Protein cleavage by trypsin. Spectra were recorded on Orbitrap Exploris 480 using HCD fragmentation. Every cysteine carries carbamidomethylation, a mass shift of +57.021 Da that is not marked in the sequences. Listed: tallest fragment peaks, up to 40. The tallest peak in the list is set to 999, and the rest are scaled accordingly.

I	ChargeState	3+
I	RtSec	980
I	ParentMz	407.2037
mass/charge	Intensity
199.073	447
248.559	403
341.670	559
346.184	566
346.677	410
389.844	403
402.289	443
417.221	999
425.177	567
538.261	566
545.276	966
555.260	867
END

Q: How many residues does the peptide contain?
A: 11 residues.

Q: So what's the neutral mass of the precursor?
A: The expression (m/z − 1.00728) × 3 evaluates to 1218.589 Da.

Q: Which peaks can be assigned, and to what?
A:
mz,ion
417.221,y4
545.276,y5
425.177,b4
346.184,y3
538.261,b5
341.670,y6++
199.073,b2-H2O

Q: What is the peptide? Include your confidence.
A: [Acetyl]-SSHAIHQAGNR 99%

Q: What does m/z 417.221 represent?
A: m/z 417.221 represents y4, namely the last 4 residues (AGNR), charge 1+.

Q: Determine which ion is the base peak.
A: Ion: y4. m/z: 417.221. Corresponds to the last 4 residues (AGNR), charge 1+.

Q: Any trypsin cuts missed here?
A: Missed cleavages: none.